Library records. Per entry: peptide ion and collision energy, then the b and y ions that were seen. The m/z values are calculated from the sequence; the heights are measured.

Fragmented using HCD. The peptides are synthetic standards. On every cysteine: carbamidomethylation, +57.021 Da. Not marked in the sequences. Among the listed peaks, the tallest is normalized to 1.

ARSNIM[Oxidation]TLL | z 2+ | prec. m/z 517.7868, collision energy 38
[132.1019,0.193] "y1"
[228.1455,0.038] "b2"
[245.1860,0.148] "y2"
[271.6559,0.061] "b5(2+)"
[345.1736,0.092] "b6(2+)"
[395.6974,0.039] "b7(2+)"
[429.2205,0.389] "b4"
[542.3045,1.000] "b5"
[689.3399,0.443] "b6"
[790.3876,0.513] "b7"
[903.4717,0.065] "b8"

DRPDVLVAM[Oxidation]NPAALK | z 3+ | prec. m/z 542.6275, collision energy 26
[147.1128,0.091] "y1"
[250.1656,0.018] "y5(2+)"
[260.1969,0.057] "y2"
[272.1353,0.013] "b2"
[292.1454,0.014] "b5(2+)"
[307.1870,0.012] "y6(2+)"
[331.2340,0.049] "y3"
[348.6874,0.133] "b6(2+)"
[380.7047,0.078] "y7(2+)"
[398.2216,0.198] "b7(2+)"
[402.2711,0.012] "y4"
[416.2233,0.242] "y8(2+)"
[433.7402,0.124] "b8(2+)"
[465.7575,0.139] "y9(2+)"
[484.2150,0.078] "b4"
[499.3239,0.218] "y5"
[507.2579,0.047] "b9(2+)"
[522.2995,0.019] "y10(2+)"
[564.2793,0.025] "b10(2+)"
[583.2834,0.573] "b5"
[612.8057,0.017] "b11(2+)"
[613.3668,0.271] "y6"
[648.3243,0.032] "b12(2+)"
[683.8428,0.029] "b13(2+)"
[696.3675,1.000] "b6"
[740.3848,0.015] "b14(2+)"
[760.4022,0.316] "y7"
[795.4359,0.302] "b7"
[831.4393,0.543] "y8"
[866.4730,0.111] "b8"
[930.5077,0.178] "y9"
[1013.5084,0.022] "b9"
[1127.5514,0.017] "b10"

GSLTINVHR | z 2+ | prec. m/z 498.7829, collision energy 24
[145.0608,0.052] "b2"
[175.1190,0.259] "y1"
[258.1448,0.100] "b3"
[312.1779,0.300] "y2"
[319.6903,0.081] "y5(2+)"
[359.1925,0.342] "b4"
[370.2141,0.485] "y6(2+)"
[411.2463,0.159] "y3"
[426.7561,0.608] "y7(2+)"
[470.2722,0.168] "y8(2+)"
[472.2766,0.022] "b5"
[525.2892,0.921] "y4"
[586.3195,0.021] "b6"
[638.3733,0.857] "y5"
[685.3879,0.032] "b7"
[739.4210,1.000] "y6"
[822.4468,0.107] "b8"
[852.5050,0.090] "y7"

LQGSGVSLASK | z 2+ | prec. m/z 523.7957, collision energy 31
[147.1128,0.034] "y1"
[234.1448,0.075] "y2"
[242.1499,0.292] "b2"
[299.1714,0.039] "b3"
[305.1819,0.106] "y3"
[374.7136,0.008] "y8(2+)"
[386.2034,0.008] "b4"
[418.2660,0.048] "y4"
[467.2536,0.030] "y10(2+)"
[505.2980,0.200] "y5"
[604.3665,0.039] "y6"
[629.3253,0.003] "b7"
[661.3879,0.098] "y7"
[748.4199,0.093] "y8"
[805.4414,1.000] "y9"
[933.5000,0.045] "y10"

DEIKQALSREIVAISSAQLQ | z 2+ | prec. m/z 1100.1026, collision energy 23
[147.0764,0.049] "y1"
[245.0768,0.018] "b2"
[260.1605,0.099] "y2"
[358.1609,0.020] "b3"
[388.2191,0.137] "y3"
[459.2562,0.082] "y4"
[486.2558,0.011] "b4"
[546.2882,0.084] "y5"
[614.3144,0.036] "b5"
[633.3203,0.588] "y6"
[685.3515,0.024] "b6"
[691.8856,0.020] "b12(2+)"
[727.4041,0.056] "b13(2+)"
[746.4043,0.142] "y7"
[783.9461,0.153] "b14(2+)"
[798.4356,0.035] "b7"
[817.4414,0.284] "y8"
[827.4622,0.053] "b15(2+)"
[870.9781,0.025] "b16(2+)"
[885.4677,0.023] "b8"
[906.4967,0.077] "b17(2+)"
[916.5098,0.138] "y9"
[921.5258,0.066] "y17(2+)"
[970.5260,0.957] "b18(2+)"
[978.0678,0.099] "y18(2+)"
[1027.0680,1.000] "b19(2+)"
[1041.5687,0.028] "b9"
[1042.5891,0.084] "y19(2+)"
[1170.6113,0.025] "b10"
[1283.6954,0.132] "b11"
[1314.7375,0.018] "y12"
[1382.7638,0.192] "b12"
[1401.7697,0.024] "y13"
[1453.8009,0.047] "b13"
[1566.8850,0.070] "b14"

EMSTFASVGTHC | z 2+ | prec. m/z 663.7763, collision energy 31
[179.0485,0.075] "y1"
[261.0904,0.271] "b2"
[316.1074,0.624] "y2"
[348.1224,0.050] "b3"
[417.1551,0.134] "y3"
[439.6949,0.034] "y8(2+)"
[474.1765,0.689] "y4"
[573.2449,0.343] "y5"
[599.2550,0.024] "y11(2+)"
[660.2770,0.776] "y6"
[731.3141,1.000] "y7"
[878.3825,0.532] "y8"
[979.4302,0.259] "y9"
[1066.4623,0.478] "y10"